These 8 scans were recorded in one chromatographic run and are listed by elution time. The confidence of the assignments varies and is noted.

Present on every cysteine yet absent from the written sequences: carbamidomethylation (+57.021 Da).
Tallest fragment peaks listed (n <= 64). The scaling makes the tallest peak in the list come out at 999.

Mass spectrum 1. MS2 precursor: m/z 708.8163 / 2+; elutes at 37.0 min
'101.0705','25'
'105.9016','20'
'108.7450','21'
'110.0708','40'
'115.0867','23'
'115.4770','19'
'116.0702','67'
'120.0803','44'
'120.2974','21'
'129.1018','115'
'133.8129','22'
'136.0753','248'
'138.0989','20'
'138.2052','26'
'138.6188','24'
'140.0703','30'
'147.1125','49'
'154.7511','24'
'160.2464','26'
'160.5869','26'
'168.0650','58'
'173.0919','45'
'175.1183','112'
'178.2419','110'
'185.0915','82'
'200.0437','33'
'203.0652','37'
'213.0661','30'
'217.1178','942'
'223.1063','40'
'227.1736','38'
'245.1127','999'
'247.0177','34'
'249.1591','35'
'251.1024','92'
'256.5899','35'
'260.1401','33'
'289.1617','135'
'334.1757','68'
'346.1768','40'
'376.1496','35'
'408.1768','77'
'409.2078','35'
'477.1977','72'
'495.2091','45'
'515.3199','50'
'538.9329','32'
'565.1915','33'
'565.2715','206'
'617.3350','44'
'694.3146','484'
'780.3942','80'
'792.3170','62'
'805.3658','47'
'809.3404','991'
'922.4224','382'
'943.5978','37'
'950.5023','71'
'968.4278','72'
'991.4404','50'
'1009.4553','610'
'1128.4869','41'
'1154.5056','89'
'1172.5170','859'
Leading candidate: TE[Methyl]YSLDEFENR
Est. probability: 85%
Also possible: none of these (15%)
Fragment ions: 120.08 = imm(F); 136.08 = imm(Y); 175.12 = y1+; 217.12 = a2+; 223.11 = int. YS-CO; 245.11 = b2+; 251.10 = int. YS; 289.16 = y2+; 408.18 = b3+; 477.20 = b4-H2O+; 495.21 = b4+; 565.27 = y4+; 694.31 = y5+; 792.32 = y6-NH3+; 809.34 = y6+; 922.42 = y7+; 991.44 = y8-H2O+; 1009.46 = y8+; 1154.51 = y9-H2O+; 1172.52 = y9+

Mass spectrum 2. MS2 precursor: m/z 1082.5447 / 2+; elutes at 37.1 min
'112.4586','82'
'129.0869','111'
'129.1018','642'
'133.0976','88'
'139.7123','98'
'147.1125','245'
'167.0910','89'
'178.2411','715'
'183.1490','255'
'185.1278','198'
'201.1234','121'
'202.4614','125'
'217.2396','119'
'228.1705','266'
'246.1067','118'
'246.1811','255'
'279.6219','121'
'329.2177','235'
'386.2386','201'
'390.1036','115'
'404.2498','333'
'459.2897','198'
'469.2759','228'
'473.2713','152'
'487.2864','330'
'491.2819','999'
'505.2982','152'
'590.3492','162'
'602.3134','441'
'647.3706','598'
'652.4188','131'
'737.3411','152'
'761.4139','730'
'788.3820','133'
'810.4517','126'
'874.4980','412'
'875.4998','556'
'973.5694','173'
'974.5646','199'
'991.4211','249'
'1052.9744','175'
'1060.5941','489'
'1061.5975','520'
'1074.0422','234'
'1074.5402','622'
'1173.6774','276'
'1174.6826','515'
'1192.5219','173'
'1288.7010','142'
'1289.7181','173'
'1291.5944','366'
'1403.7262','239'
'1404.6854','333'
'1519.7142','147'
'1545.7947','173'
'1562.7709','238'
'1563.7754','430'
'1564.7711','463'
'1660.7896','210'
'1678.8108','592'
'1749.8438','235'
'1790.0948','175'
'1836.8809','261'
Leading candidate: KVTSAN[Deamidated]CNDLSVINGVSGTVK
Est. probability: 85%
Also possible: KVTSANCN[Deamidated]DLSVINGVSGTVK (15%)
Same sequence; the site is what is uncertain.
Fragment ions (best match): 129.10 = y1-H2O+; 147.11 = y1+; 201.12 = int. VT; 228.17 = b2+; 246.11 = int. SGT; 246.18 = y2+; 329.22 = b3+; 386.24 = y4-H2O+; 404.25 = y4+; 459.29 = a5+; 469.28 = b5-H2O+; 473.27 = y5-H2O+; 487.29 = b5+; 491.28 = y5+; 590.35 = y6+; 602.31 = b6+; 647.37 = y7+; 761.41 = y8+; 874.50 = y9+; 973.57 = y10+; 974.56 = y10+ isotope; 991.42 = b9+; 1060.59 = y11+; 1061.60 = y11+ isotope; 1074.04 = p-NH3++; 1173.68 = y12+; 1288.70 = y13+; 1562.77 = y15+; 1563.78 = y15+ isotope; 1564.77 = y15+ 2nd isotope; 1660.79 = y16-NH3+

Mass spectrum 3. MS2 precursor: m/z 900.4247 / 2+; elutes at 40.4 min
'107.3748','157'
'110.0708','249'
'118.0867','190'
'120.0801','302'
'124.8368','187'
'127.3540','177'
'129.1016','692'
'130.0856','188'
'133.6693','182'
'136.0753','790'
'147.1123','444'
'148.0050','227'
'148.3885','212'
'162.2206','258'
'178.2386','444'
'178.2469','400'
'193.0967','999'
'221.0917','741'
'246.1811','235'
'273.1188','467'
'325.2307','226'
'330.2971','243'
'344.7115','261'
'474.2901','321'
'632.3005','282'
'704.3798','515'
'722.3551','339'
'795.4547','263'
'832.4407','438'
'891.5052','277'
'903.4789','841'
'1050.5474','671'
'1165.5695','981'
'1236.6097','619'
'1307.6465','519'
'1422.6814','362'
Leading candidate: GYASNAADFAQSE[Methyl]EVVK
Est. probability: 80%
Also possible: GYASNAADFAQSEE[Methyl]VVK (5%)
Same sequence; the site is what is uncertain.
Fragment ions (best match): 120.08 = imm(F); 129.10 = y1-H2O+; 130.09 = y1-NH3+; 136.08 = imm(Y); 147.11 = y1+; 193.10 = a2+; 221.09 = b2+; 246.18 = y2+; 273.12 = int. ASN; 474.29 = y4+; 704.38 = y6+; 832.44 = y7+; 903.48 = y8+; 1050.55 = y9+; 1165.57 = y10+; 1236.61 = y11+; 1307.65 = y12+

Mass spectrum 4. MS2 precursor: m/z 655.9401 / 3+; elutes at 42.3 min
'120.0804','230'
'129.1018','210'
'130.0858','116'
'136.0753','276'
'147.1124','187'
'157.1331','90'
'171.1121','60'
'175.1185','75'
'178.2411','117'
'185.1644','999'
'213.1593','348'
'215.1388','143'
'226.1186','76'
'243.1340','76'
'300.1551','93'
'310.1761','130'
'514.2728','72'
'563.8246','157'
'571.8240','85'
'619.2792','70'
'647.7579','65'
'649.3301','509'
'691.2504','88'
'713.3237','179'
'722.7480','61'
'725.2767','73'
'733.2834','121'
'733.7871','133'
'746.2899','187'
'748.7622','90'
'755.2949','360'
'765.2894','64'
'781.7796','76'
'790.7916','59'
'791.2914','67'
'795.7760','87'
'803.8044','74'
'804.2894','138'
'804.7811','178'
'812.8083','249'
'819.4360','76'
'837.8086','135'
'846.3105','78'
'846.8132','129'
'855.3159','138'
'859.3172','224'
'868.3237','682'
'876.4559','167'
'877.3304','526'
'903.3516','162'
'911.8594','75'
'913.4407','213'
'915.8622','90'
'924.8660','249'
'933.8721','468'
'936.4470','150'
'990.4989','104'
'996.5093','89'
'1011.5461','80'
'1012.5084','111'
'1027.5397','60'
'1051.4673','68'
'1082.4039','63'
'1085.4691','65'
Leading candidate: VLEDGYAEDTFNTYYK and a calcium ion in place of two protons (+37.947 Da), position not fixed by the fragments
Est. probability: 90%
Fragment ions: 120.08 = imm(F); 129.10 = y1-H2O+; 130.09 = y1-NH3+; 136.08 = imm(Y); 147.11 = y1+; 185.16 = a2+; 213.16 = b2+; 215.14 = int. LE-CO; 243.13 = int. LE; 310.18 = y2+; 746.29 = y12-H2O++; 755.29 = y12++; 803.80 = y13-H2O++; 804.29 = y13-NH3++; 812.81 = y13++; 868.32 = y14-H2O++; 877.33 = y14++; 924.87 = y15-H2O++; 933.87 = y15++; 936.45 = y7+; 1051.47 = y8+

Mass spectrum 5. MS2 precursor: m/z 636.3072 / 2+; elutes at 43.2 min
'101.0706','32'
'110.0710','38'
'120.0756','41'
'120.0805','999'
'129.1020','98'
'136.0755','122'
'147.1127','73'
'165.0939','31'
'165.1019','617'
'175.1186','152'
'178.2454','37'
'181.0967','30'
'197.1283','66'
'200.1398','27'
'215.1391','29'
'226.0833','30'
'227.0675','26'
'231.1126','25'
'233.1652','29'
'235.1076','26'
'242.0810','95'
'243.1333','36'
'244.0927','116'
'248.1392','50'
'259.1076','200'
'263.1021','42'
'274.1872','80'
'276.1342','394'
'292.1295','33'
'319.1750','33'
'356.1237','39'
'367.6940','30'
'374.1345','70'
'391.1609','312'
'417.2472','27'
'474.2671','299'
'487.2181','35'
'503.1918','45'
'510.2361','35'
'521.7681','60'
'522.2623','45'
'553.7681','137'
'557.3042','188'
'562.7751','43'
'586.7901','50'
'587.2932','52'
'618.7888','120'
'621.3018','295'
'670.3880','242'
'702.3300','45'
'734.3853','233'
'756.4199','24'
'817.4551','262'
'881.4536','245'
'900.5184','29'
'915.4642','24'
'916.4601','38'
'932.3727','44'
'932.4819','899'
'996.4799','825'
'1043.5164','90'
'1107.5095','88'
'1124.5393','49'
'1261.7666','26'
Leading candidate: FQDFLM[Oxidation]GE[Methyl]VR
Est. probability: 90%
Fragment ions: 101.07 = imm(Q); 120.08 = imm(F); 175.12 = y1+; 215.14 = int. E[Methyl]V-CO; 235.11 = int. DF-CO; 243.13 = int. E[Methyl]V; 244.09 = int. QD; 248.14 = a2+; 259.11 = b2-NH3+; 263.10 = int. DF; 274.19 = y2+; 276.13 = b2+; 367.69 = y6++; 374.13 = b3-NH3+; 391.16 = b3+; 417.25 = y3+; 474.27 = y4+; 553.77 = y9-H2O++; 557.30 = y5-CH4SO+; 562.78 = y9++; 621.30 = y5+; 670.39 = y6-CH4SO+; 734.39 = y6+; 817.46 = y7-CH4SO+; 881.45 = y7+; 932.48 = y8-CH4SO+; 996.48 = y8+; 1107.51 = y9-NH3+; 1124.54 = y9+

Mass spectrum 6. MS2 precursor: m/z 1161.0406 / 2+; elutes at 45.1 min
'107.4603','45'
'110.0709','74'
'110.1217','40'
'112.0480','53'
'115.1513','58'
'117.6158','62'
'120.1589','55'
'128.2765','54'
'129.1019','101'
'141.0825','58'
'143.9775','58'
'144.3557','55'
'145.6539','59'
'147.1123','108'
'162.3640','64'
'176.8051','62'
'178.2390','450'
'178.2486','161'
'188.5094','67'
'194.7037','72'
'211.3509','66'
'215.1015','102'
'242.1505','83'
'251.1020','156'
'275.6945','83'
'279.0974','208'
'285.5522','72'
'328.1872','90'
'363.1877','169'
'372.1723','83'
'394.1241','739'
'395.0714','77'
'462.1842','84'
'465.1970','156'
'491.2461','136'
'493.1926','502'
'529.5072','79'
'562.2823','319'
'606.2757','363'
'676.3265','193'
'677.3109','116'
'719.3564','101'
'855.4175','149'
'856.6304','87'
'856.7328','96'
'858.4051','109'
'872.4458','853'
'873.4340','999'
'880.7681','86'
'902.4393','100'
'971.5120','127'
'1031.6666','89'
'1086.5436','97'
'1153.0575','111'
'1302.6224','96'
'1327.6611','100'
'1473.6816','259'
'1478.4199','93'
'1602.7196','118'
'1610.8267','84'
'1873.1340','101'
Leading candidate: DYDVLIEGNTDN[Deamidated]VPVNAQSEK
Est. probability: 98%
Fragment ions: 129.10 = y1-H2O+; 147.11 = y1+; 215.10 = int. DV; 251.10 = a2+; 279.10 = b2+; 328.19 = int. DVL; 363.19 = y3+; 394.12 = b3+; 465.20 = a4+; 491.25 = y4+; 493.19 = b4+; 562.28 = y5+; 606.28 = b5+; 676.33 = y6+; 719.36 = b6+; 855.42 = y8-NH3+; 858.41 = y16++; 872.45 = y8+; 971.51 = y9+; 1086.54 = y10+; 1302.62 = y12+; 1473.68 = y14+; 1602.72 = y15+

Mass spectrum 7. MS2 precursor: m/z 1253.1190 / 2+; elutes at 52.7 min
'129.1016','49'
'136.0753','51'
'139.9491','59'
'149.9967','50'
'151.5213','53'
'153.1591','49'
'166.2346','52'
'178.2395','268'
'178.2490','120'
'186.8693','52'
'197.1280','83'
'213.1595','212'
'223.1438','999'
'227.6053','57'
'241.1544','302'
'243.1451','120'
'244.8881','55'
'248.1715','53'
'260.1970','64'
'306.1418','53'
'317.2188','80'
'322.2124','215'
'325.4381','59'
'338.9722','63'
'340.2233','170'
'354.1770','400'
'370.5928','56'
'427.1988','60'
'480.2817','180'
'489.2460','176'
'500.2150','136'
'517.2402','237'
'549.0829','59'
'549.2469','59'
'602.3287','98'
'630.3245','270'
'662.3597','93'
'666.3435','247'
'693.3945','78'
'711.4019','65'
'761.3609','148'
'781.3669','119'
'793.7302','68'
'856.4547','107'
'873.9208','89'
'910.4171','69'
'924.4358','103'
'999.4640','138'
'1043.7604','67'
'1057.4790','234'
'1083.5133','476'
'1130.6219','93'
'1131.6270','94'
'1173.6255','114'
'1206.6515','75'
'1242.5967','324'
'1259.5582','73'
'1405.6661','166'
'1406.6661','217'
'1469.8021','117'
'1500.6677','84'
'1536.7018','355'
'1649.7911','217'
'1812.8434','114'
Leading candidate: [Delta:H(2)C(2)]-ITVPAGQYIMYGKFEDGEYGIK
Est. probability: 85%
Also possible: none of these (15%)
Fragment ions: 129.10 = y1-H2O+; 136.08 = imm(Y); 197.13 = int. VP; 213.16 = a2+; 223.14 = b2-H2O+; 241.15 = b2+; 260.20 = y2+; 317.22 = y3+; 322.21 = b3-H2O+; 340.22 = b3+; 354.18 = int. PAGQ; 480.28 = y4+; 517.24 = int. PAGQY; 630.32 = int. PAGQYI; 666.34 = y6+; 693.39 = b7+; 781.37 = y7+; 856.45 = b8+; 910.42 = y8+; 999.46 = y17++; 1057.48 = y9+; 1083.51 = y19++; 1242.60 = y11+; 1405.67 = y12+; 1406.67 = y12+ isotope; 1536.70 = y13+; 1649.79 = y14+; 1812.84 = y15+

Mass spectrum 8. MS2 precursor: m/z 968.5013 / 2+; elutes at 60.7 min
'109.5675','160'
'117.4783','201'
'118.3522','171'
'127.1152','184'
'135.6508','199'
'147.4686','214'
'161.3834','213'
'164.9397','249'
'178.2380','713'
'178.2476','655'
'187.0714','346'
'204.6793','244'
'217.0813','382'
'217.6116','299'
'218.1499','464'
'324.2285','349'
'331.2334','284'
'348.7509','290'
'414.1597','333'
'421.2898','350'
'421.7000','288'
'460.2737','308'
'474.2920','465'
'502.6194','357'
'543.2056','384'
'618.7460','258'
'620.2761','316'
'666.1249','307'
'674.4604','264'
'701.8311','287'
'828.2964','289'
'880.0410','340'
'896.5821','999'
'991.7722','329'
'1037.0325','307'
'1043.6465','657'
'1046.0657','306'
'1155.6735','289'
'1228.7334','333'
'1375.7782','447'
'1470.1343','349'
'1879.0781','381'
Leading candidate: TDGTGEFNAFPLIVE[Methyl]IAK
Est. probability: 40%
Also possible: none of these (60%)
Fragment ions: 217.08 = b2+; 218.15 = y2+; 324.23 = int. PLI; 331.23 = y3+; 414.16 = b5-H2O+; 474.29 = y4+; 543.21 = b6-H2O+; 896.58 = y8+; 1043.65 = y9+; 1228.73 = y11+

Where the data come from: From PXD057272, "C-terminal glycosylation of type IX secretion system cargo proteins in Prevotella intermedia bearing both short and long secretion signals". Sample species: Prevotella intermedia ATCC 25611 = DSM 20706. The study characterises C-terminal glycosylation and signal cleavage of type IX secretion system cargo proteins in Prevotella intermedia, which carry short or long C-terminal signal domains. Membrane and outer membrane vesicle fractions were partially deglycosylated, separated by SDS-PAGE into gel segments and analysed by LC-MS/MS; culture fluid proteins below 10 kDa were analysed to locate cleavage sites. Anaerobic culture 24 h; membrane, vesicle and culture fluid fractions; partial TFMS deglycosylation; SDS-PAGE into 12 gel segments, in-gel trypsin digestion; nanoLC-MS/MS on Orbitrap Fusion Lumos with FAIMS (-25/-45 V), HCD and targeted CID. The proteins had been digested by trypsin. Setup: Orbitrap Fusion Lumos, HCD.